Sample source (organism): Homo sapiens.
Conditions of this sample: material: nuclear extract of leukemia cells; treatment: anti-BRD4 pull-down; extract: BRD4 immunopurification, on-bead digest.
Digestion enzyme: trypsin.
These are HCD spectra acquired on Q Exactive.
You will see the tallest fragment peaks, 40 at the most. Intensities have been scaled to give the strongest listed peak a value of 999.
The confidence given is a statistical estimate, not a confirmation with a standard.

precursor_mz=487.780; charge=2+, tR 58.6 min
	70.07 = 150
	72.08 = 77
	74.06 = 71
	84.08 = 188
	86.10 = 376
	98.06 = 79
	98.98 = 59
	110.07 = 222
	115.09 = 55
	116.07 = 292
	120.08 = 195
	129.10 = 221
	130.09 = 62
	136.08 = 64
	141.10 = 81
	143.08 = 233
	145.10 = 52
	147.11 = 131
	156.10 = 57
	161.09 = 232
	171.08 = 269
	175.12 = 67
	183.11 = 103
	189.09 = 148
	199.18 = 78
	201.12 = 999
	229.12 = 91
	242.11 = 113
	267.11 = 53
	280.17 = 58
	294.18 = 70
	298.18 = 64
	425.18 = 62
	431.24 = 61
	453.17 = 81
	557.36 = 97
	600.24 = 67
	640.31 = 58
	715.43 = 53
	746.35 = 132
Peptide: STAASPSLIK
Confidence: fairly high, 85%
Not ruled out: something else [very low, 15%]
Monoisotopic mass: 973.5444 Da; Intensity explained: 40%; Bonds covered: 4 of 9; From protein: Lamina-associated polypeptide 2, isoform alpha (TMPO, P42166); Taxon: Homo sapiens; Cleavage: one end was not made by the enzyme; Order taken from the database: S1-T2, A4-S5, P6-I9
Assignments:
  70.07 imm P
  74.06 imm T
  84.08 imm K-NH3
  86.10 imm L/I
  129.10 y1-H2O
  130.09 y1-NH3
  147.11 y1
  161.09 a2
  171.08 b2-H2O
  189.09 b2
  242.11 b3-H2O
  280.17 int. PSL-H2O
  298.18 int. PSL
  557.36 y5
  715.43 y7